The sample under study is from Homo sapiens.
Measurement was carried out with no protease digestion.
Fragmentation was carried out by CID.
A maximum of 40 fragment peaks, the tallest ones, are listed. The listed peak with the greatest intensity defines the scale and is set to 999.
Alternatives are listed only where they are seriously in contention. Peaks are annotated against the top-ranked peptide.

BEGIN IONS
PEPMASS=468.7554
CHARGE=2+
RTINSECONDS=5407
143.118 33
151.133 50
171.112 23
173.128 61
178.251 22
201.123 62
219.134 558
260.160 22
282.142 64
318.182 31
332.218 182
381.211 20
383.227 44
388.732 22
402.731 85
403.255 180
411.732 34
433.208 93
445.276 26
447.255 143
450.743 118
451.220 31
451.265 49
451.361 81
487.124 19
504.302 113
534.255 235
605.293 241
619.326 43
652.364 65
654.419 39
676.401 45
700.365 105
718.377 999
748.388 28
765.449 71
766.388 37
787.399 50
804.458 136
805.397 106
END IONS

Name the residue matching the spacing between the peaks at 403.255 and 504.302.
The separation is 101.047, consistent with threonine (T) at residue mass 101.048.

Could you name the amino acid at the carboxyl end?
Leucine or isoleucine (L/I).

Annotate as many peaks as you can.
- y2, 219.134
- y3, 332.218
- y4, 403.255
- y5, 504.302
- y6, 619.326
- b2, 171.112
- b3, 318.182
- b4, 433.208
- b5, 534.255
- b6, 605.293
- b7, 718.377
- y2-H2O, 201.123
- y7-H2O, 748.388
- b7-H2O, 700.365
- b8-H2O, 787.399
- a2, 143.118

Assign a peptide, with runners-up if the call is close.
GLFDTAISL [99%]

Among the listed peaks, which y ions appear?
y2, y3, y4, y5 and y6.

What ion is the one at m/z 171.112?
Peak m/z 171.112 -> b2: the first 2 residues (GL), charge 1+.

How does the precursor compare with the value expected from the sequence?
By calculation the m/z is 468.7555, which means an error of -0.2 ppm.